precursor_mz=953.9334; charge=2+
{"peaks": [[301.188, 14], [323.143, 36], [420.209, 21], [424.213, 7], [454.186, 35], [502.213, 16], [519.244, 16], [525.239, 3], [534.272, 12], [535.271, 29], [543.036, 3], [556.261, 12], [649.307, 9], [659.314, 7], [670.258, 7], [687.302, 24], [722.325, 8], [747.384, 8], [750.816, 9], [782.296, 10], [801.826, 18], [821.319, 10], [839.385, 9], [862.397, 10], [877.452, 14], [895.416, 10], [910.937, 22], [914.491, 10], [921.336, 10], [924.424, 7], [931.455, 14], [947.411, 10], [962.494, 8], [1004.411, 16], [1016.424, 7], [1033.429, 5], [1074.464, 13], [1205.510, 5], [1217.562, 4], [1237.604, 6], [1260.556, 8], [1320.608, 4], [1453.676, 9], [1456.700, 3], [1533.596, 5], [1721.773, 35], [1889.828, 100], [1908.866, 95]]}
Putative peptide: GQHMSEQFSQVNC[+57.0215]LNK [0.90]
Calculated mass: 1905.8462 Da; Mass error: +3.2 ppm; Cleavages seen: 7 of 15; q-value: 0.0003; Species: Mus musculus; Measured neutral mass: 1905.852 Da; Stretches of unproven order: G1-Q2, S5-E6, Q7-Q10, V11-N12, L14-K16
Peak annotations:
323.143 → b3
1721.773 → y14
454.186 → b4
687.302 → b12++
534.272 → y4
1453.676 → y12
747.384 → y6
670.258 → b6
1237.604 → y10
1533.596 → b13

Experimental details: The sample under study is from Mus musculus. The sample: material: sperm from caudal epididymis; time: 8 weeks old; multiplexed genotypes: Tmem232 knockout and wild type. Digest: trypsin. Spectrometer: timsTOF Pro. Fragment peaks have been charge-reduced to 1+ wherever their charge could be determined.